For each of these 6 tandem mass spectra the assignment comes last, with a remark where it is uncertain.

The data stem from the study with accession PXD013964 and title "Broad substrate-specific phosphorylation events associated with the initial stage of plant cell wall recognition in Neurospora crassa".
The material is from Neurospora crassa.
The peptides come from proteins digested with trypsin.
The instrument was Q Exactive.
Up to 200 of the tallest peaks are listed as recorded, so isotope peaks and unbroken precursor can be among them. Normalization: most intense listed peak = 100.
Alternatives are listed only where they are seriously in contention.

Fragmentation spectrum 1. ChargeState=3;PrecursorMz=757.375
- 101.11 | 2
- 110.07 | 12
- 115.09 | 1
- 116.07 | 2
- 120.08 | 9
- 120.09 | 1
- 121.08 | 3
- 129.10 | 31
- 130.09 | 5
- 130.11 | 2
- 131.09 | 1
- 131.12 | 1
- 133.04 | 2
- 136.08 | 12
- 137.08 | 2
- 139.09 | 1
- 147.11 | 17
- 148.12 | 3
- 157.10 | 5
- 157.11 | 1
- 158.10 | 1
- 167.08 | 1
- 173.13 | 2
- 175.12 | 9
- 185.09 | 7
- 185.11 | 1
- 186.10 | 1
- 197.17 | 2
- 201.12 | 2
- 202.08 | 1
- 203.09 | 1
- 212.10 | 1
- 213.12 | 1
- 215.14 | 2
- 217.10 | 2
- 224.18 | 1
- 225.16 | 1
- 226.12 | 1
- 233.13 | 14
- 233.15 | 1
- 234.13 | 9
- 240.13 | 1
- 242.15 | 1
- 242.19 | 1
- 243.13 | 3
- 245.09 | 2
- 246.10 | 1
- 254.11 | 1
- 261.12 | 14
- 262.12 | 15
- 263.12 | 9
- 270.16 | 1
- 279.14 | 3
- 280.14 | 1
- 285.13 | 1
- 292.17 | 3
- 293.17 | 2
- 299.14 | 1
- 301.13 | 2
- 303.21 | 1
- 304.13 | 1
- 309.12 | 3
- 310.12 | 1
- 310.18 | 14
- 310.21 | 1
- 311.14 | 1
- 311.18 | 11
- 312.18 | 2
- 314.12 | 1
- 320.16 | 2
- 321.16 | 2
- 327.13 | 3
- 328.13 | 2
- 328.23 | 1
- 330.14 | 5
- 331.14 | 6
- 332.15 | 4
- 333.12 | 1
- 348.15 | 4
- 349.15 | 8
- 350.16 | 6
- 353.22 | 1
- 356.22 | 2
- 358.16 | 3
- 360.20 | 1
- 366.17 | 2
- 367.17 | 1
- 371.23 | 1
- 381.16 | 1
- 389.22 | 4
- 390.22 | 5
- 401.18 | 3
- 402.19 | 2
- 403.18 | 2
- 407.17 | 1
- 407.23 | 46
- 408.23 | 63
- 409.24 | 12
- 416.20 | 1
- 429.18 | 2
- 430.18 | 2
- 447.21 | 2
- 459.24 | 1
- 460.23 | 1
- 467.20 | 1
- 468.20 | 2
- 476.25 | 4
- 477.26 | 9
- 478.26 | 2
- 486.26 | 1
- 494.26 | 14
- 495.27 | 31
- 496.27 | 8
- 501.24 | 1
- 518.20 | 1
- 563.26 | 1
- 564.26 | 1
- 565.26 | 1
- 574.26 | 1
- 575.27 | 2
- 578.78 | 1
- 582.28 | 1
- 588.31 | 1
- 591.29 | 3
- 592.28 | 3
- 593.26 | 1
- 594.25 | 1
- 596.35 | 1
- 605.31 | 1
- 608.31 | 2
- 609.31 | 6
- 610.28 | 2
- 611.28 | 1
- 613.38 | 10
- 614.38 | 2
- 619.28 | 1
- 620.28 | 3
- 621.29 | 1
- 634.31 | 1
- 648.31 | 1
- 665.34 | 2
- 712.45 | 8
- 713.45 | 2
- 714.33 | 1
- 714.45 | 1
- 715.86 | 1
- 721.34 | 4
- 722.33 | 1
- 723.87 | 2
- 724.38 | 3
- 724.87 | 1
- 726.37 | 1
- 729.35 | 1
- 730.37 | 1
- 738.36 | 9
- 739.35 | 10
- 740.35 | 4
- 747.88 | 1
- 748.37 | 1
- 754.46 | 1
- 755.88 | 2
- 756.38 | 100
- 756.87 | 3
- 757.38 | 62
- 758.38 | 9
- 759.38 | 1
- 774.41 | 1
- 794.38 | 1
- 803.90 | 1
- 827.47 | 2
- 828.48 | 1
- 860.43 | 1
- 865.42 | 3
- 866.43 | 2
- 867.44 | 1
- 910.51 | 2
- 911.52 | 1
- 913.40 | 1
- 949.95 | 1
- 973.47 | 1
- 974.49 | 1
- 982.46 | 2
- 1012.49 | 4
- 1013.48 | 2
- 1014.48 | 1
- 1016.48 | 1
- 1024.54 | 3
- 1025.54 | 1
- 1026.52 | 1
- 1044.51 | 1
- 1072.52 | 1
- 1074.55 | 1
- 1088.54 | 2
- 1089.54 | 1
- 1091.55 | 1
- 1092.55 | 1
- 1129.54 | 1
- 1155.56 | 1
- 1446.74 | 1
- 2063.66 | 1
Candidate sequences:
#1 KLEDLC[Carbamidomethyl]PSTHNM[Oxidation]DVPNVKR via the M+1 peak - probable
Chemical formula: C94H157N29O32S2
Fragment ions: 110.07 imm H | 613.38 y5 | 175.12 y1 | 712.45 y6 | 591.29 b10^2 | 910.51 y8-CH4SO | 713.45 y6 isotope | 614.38 y5 isotope | 133.04 imm C(cam) | 827.47 y7 | 1088.54 y9 | 101.11 a1 | 242.19 b2 | 371.23 b3 | 486.26 b4 | 828.48 y7 isotope | 582.28 b10-H2O^2 | 1044.51 b9 | 353.22 b3-H2O | 648.31 b11^2 | 303.21 y2 | 949.95 y16^2 | 224.18 b2-H2O | 1089.54 y9 isotope | 714.45 y6 2nd isotope | 911.52 y8-CH4SO isotope | 1446.74 y13-CH4SO | 157.11 y1-H2O | 225.16 b2-NH3 | 596.35 y5-NH3

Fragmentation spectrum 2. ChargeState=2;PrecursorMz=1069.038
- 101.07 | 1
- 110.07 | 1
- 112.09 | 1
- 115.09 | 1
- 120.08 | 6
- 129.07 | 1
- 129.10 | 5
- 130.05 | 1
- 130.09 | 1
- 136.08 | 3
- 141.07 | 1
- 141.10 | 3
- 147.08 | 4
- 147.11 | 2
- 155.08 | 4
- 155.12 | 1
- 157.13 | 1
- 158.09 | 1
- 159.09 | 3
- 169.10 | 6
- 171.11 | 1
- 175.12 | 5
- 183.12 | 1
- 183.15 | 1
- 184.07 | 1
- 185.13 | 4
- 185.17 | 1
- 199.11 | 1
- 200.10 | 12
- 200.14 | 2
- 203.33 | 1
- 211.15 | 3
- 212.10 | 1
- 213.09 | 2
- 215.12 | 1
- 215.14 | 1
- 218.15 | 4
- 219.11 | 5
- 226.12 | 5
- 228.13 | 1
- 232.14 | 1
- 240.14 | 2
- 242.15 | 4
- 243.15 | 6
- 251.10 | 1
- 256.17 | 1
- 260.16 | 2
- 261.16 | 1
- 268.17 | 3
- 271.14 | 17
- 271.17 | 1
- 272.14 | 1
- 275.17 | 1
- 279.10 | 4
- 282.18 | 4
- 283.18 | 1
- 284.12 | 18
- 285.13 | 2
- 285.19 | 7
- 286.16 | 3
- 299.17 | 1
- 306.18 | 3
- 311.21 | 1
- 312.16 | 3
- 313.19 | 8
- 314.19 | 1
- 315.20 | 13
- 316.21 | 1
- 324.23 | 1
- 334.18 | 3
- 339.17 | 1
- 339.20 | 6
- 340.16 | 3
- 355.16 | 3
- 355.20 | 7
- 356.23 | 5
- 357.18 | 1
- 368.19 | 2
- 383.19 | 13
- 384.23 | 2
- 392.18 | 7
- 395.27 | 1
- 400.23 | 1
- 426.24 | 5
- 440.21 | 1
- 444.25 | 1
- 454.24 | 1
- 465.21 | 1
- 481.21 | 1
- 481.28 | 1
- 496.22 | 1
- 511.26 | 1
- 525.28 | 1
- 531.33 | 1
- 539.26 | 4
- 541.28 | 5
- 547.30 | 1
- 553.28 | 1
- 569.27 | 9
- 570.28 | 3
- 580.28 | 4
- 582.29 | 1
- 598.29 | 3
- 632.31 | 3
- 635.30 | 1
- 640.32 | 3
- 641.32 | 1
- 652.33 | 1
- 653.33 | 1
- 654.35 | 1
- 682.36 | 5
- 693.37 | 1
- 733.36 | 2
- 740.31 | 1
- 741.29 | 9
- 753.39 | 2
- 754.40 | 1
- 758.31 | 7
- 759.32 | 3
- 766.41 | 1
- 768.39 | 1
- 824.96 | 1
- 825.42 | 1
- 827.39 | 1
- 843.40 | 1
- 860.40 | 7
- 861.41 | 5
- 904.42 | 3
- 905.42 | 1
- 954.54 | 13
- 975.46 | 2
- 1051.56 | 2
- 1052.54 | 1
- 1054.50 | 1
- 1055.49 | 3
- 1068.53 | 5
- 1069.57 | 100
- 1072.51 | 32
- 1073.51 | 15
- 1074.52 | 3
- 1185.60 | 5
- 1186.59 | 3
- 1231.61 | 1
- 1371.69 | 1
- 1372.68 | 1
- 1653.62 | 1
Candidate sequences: not identified

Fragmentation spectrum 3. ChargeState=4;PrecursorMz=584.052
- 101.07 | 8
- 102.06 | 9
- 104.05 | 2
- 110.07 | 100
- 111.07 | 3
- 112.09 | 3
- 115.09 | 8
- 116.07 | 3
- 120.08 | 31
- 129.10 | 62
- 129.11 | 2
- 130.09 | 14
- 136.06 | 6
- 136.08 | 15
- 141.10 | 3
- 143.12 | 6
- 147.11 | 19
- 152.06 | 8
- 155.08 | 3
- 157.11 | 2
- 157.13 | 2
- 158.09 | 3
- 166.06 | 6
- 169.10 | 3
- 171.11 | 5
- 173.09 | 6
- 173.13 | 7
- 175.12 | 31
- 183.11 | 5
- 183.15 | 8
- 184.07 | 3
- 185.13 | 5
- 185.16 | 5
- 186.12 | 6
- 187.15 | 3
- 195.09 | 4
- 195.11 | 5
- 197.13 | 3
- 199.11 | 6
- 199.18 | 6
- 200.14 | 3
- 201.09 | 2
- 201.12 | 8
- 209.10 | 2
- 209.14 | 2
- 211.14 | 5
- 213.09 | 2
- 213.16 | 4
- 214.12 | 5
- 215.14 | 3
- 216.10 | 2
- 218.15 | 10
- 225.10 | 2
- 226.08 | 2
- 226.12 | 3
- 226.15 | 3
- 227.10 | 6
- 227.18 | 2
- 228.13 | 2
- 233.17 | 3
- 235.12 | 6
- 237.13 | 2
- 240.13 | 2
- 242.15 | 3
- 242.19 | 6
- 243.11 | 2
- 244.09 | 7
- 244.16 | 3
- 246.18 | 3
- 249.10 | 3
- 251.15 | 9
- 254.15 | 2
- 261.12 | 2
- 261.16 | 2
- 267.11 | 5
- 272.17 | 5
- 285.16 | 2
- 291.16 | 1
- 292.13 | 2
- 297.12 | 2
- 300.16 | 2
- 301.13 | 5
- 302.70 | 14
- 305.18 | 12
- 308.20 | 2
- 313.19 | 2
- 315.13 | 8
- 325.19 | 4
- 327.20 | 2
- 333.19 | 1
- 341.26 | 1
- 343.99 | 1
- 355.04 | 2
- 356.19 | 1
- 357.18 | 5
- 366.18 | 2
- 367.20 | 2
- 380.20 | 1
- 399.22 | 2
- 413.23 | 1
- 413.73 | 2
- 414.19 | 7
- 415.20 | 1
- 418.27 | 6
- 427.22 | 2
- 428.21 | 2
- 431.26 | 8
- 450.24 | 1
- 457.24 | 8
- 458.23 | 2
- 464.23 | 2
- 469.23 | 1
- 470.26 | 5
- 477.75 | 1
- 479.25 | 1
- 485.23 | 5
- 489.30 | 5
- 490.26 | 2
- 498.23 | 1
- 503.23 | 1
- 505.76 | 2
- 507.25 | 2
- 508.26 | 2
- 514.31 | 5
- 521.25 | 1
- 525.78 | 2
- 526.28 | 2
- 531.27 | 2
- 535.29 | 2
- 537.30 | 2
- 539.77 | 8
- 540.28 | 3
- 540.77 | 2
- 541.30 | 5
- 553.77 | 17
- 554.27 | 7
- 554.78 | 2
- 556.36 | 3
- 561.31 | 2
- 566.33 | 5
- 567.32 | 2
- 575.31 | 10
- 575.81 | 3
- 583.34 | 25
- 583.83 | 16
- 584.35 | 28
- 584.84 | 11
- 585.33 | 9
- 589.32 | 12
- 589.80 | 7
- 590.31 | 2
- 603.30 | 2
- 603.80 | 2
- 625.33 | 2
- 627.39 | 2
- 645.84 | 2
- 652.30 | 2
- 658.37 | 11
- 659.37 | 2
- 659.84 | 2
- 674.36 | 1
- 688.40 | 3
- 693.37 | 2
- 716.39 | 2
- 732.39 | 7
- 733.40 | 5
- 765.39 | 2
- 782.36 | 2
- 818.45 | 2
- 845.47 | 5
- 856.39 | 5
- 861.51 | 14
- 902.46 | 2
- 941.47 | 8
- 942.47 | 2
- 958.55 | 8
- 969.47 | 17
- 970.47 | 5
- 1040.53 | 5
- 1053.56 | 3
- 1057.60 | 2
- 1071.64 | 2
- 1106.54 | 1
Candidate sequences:
#1 VS[Phospho]STLDRDAIHVLINEAISAK via the M+1 peak - uncertain
#2 VSS[Phospho]TLDRDAIHVLINEAISAK via the M+1 peak - outside chance
#3 VSST[Phospho]LDRDAIHVLINEAISAK via the M+1 peak - outside chance
Fragment ions (first sequence): 110.07 imm H | 129.10 y1-H2O | 147.11 y1 | 130.09 y1-NH3 | 305.18 y3 | 218.15 y2 | 102.06 imm E | 315.13 int. NEA | 958.55 y9 | 201.12 y2-NH3 | 732.39 y7 | 418.27 y4 | 845.47 y8 | 489.30 y5 | 470.26 b5-H3PO4 | 1040.53 b10-H3PO4 | 733.40 y7 isotope | 357.18 b4-H3PO4 | 112.09 imm R-NH3 | 200.14 y2-H2O | 169.10 b2-H3PO4 | 111.07 imm H isotope | 129.11 imm R | 464.23 b9-H3PO4^2 | 428.21 int. INEA | 297.12 int. NEA-H2O

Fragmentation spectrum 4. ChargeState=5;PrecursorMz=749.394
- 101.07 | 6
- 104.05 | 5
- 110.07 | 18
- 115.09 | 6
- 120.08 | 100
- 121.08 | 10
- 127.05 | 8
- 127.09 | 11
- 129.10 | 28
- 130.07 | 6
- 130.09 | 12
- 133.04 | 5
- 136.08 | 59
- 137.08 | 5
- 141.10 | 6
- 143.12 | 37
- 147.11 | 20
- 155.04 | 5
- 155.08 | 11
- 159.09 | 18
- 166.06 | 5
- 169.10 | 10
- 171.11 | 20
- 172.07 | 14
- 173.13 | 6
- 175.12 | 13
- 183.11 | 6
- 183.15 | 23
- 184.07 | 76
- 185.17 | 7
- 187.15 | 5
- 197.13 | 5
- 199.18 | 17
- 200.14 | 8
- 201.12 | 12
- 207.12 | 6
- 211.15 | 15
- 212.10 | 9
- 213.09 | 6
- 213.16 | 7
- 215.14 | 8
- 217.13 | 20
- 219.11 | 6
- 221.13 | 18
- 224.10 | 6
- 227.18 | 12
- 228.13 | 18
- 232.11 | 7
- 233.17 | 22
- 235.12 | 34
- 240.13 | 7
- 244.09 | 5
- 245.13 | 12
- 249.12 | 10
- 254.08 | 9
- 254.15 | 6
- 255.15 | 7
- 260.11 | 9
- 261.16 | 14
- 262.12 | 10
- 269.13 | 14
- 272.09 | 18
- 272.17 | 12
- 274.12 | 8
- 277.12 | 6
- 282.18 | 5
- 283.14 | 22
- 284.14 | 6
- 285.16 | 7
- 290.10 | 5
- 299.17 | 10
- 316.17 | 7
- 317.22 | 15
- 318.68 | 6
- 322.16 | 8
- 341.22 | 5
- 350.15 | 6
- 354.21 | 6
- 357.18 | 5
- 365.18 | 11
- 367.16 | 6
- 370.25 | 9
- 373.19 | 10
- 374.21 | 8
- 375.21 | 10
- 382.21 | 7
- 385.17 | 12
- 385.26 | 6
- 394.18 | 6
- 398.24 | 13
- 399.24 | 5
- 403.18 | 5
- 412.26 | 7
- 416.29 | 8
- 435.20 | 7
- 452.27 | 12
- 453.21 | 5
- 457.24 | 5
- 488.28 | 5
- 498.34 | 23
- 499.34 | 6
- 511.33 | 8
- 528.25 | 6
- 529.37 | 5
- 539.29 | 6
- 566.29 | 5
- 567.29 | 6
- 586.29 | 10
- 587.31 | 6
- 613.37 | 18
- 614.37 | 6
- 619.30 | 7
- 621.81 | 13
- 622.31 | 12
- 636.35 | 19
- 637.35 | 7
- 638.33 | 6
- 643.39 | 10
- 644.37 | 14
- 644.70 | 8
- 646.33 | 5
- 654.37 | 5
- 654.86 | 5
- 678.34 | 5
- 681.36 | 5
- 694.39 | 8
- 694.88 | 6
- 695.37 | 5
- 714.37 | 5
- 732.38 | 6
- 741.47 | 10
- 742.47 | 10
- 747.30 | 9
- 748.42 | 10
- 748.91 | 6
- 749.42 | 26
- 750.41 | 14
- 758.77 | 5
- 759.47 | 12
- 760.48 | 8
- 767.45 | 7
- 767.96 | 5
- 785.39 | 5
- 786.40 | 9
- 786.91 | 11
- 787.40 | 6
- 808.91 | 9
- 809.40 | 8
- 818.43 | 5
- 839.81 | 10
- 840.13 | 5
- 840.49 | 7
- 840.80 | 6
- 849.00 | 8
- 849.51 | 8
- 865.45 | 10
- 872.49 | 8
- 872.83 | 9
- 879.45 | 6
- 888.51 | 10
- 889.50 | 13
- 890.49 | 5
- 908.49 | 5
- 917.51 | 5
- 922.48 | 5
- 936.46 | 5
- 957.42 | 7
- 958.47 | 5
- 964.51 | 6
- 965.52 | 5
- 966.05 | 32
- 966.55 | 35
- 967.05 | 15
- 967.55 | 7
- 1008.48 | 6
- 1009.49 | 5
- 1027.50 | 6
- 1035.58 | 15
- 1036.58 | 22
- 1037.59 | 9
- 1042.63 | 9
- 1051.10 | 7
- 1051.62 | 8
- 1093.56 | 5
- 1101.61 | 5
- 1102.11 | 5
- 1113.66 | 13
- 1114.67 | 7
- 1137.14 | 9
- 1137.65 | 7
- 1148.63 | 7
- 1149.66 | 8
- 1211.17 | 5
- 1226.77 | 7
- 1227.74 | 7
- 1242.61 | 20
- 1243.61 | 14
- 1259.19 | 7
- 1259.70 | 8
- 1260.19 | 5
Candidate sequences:
#1 GNPLYTFYDGPPFATGLPHYGHLLASTIKDIIPR via the M+1 peak - secure
Chemical formula: C177H261N43O47
Fragment ions: 120.08 imm F | 136.08 imm Y | 966.55 y17^2 isotope | 966.05 y17^2 | 498.34 y4 | 613.37 y5 | 110.07 imm H | 967.05 y17^2 2nd isotope | 172.07 b2 | 644.37 y17^3 | 269.13 b3 | 1113.66 y10 | 175.12 y1 | 272.17 y2 | 365.18 b4-NH3 | 121.08 imm F isotope | 741.47 y6 | 839.81 y23^3 | 1042.63 y9 | 786.40 int. PLYTFY isotope | 1137.14 y21^2 | 644.70 y17^3 isotope | 374.21 int. PLY | 1259.70 y23^2 isotope | 849.00 y15^2 | 1259.19 y23^2 | 967.55 y17^2 3rd isotope | 1226.77 y11 | 1051.10 y19^2 | 1114.67 y10 isotope | 840.49 y15-NH3^2 | 255.15 y2-NH3 | 1137.65 y21^2 isotope | 767.45 y14^2 | 382.21 b4 | 316.17 int. PFA | 354.21 a4 | 499.34 y4 isotope | 614.37 y5 isotope | 787.40 int. PLYTFY 2nd isotope | 528.25 b5-NH3 | 367.16 int. DGPP | 385.26 y3 | 137.08 imm Y isotope | 155.04 b2-NH3 | 785.39 int. PLYTFY | 917.51 y16^2 | 646.33 b6 | 767.96 y14^2 isotope | 1260.19 y23^2 2nd isotope

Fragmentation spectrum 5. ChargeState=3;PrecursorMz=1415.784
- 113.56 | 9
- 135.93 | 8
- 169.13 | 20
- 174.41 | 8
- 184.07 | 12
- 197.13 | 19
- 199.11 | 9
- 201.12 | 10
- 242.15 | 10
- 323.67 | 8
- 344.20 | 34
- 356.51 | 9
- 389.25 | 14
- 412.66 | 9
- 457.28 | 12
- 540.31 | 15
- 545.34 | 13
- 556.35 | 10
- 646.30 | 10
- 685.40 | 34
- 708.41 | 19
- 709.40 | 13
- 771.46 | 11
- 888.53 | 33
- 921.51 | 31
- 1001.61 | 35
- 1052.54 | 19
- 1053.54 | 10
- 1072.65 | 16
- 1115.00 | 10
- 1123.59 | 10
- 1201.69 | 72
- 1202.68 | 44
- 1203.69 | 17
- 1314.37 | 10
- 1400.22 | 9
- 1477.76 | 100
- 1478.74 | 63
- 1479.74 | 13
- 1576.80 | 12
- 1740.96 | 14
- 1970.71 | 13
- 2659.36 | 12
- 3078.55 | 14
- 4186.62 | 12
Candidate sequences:
#1 RVLYAATLLAEPSLLEPVFLVEIQVPEQAMGGVYGVLTR via the M+3 peak - probable
Chemical formula: C196H317N47O55S
Fragment ions: 1477.76 y14 | 1201.69 b11 | 1001.61 b9 | 344.20 int. PVF | 888.53 b8 | 921.51 y9 | 169.13 int. PV-CO | 1052.54 y10 | 708.41 y6 | 197.13 int. PV | 1072.65 b10 | 389.25 y3 | 1740.96 b16 | 545.34 y5 | 457.28 int. PVFL | 1576.80 y15 | 1123.59 y11 | 556.35 int. PVFLV | 1053.54 y10 isotope | 201.12 int. SL

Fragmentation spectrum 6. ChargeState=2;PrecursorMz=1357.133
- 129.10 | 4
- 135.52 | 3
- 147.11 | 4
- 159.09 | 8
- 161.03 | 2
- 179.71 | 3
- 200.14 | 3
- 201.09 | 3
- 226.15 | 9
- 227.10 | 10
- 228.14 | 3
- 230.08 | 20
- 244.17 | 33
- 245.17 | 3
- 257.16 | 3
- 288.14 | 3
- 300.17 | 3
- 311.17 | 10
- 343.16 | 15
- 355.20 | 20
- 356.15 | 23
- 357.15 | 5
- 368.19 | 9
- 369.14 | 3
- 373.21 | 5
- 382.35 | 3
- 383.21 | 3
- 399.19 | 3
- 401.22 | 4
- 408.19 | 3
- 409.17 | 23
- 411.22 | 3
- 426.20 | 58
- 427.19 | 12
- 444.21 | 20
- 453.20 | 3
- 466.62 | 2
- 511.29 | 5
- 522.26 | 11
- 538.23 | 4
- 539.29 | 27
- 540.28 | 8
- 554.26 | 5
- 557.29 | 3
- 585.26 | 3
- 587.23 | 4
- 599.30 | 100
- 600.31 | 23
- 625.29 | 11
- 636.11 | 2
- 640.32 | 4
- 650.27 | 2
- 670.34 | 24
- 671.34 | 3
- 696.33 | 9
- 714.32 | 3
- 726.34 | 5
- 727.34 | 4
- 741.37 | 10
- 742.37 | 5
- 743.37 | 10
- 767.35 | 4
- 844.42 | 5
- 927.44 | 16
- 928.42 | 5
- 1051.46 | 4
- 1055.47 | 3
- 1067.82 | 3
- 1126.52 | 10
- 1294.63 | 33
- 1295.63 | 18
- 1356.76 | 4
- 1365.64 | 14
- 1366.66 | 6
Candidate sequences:
#1 DNLTLWTSSEAEAPAAQGEAAPEEPK via the M+1 peak - secure
Chemical formula: C116H178N30O45
Fragment ions: 599.30 y5 | 426.20 b4-H2O | 1294.63 y13 | 244.17 y2 | 539.29 b5-H2O | 670.34 y6 | 356.15 int. PEE | 600.31 y5 isotope | 230.08 b2 | 355.20 y3-H2O | 444.21 b4 | 1295.63 y13 isotope | 927.44 y9 | 343.16 b3 | 1365.64 y14 | 427.19 b4-NH3 | 227.10 int. PE | 743.37 b6 | 1126.52 y11 | 311.17 int. APAA | 741.37 y7 | 368.19 int. PAAQ | 226.15 y2-H2O | 159.09 imm W | 1366.66 y14 isotope | 373.21 y3 | 844.42 b7 | 742.37 y7 isotope | 554.26 int. PAAQGE | 357.15 int. PEE isotope | 726.34 b6-NH3 | 129.10 y1-H2O | 147.11 y1 | 401.22 int. TLW | 245.17 y2 isotope | 671.34 y6 isotope | 300.17 int. LW | 201.09 int. EA | 383.21 int. TLW-H2O | 557.29 b5 | 288.14 int. WT | 228.14 int. NL | 200.14 int. NL-CO